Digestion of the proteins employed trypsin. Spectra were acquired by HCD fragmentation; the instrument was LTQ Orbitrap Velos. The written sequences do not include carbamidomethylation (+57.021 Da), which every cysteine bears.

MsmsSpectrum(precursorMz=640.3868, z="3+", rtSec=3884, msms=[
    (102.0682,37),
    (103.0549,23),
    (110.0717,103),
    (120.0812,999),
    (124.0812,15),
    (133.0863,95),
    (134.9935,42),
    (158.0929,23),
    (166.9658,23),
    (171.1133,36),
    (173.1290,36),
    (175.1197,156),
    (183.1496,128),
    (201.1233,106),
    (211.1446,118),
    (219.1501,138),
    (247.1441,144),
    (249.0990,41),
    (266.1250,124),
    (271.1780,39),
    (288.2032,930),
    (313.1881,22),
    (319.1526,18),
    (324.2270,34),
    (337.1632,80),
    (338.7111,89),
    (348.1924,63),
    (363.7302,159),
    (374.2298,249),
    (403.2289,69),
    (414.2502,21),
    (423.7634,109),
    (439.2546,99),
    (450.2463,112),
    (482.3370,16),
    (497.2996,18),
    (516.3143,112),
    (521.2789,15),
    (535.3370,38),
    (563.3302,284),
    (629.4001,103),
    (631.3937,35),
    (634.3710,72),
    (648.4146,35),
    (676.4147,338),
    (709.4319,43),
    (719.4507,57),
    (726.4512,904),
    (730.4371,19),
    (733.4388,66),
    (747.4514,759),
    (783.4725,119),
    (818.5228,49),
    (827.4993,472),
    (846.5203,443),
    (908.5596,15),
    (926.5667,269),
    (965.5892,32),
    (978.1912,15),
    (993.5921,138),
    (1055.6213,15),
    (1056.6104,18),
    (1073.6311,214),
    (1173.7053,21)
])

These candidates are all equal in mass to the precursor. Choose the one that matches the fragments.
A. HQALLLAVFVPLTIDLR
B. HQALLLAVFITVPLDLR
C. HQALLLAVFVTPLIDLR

Option C: HQALLLAVFVTPLIDLR. b and y ions matched in the spectrum: 21 for A, 18 for B and 23 for C.

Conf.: very strong, 99%
Fragment annotation: H immonium (110.0717), F immonium (120.0812), y_1-NH3 (158.0929), int. AV (171.1133), int. VT-CO (173.1290), y_1 (175.1197), int. PL-CO (183.1496), int. VT (201.1233), int. PL (211.1446), int. VF-CO (219.1501), int. VF (247.1441), b_2-NH3 (249.0990), b_2 (266.1250), y_2-NH3 (271.1780), y_2 (288.2032), int. QAL (313.1881), b_3-H2O (319.1526), int. PLI (324.2270), b_3 (337.1632), b_6++ (338.7111), int. FVT (348.1924), y_6++ (363.7302), b_7++ (374.2298), y_3 (403.2289), y_7++ (414.2502), b_8++ (423.7634), int. PLID (439.2546), b_4 (450.2463), b_9++ (497.2996), y_4 (516.3143), a_5 (535.3370), b_5 (563.3302), y_5 (629.4001), b_6 (676.4147), y_6-NH3 (709.4319), y_6 (726.4512), b_7 (747.4514), a_8 (818.5228), y_7 (827.4993), b_8 (846.5203), y_8-H2O (908.5596), y_8 (926.5667), a_9 (965.5892), b_9 (993.5921), y_9-H2O (1055.6213), y_9-NH3 (1056.6104), y_9 (1073.6311)